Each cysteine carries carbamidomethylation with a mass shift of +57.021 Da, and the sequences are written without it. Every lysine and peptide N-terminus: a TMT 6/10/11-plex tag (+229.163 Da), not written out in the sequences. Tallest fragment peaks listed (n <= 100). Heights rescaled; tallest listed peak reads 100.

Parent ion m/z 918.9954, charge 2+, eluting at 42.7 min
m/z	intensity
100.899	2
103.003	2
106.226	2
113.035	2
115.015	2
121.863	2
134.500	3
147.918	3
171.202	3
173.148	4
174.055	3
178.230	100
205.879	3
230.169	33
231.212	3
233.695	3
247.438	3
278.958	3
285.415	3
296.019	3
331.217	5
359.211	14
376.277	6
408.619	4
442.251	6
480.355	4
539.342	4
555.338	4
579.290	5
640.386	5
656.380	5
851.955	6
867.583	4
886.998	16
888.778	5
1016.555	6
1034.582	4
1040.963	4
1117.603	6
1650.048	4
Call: EM(ox)LTTFGTATYK, probability 0.99
Mods: oxidation on M2; Calculated monoisotopic mass: 1835.9745 Da; Precursor mass error: +1.0 ppm; Cleavages seen: 6 of 11; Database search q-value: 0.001; Precursor neutral mass: 1835.976 Da; Stretches of unproven order: M2-T4, F6-A9
Ion assignments:
  376.277 y1+ +K
  539.342 y2+ +Y
  640.386 y3+ +T
  1016.555 y7+
  1117.603 y8+ +T
  359.211 b1+ +E
  442.251 b2-CH4SO+
  656.380 b4-CH4SO+
  331.217 a1+
  886.998 precursor-CH4SO++
  230.169 intact tag

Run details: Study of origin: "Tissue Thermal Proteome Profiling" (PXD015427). The sample comes from Rattus norvegicus. The proteins were cleaved with trypsin. Spectra were recorded on Q Exactive using HCD fragmentation.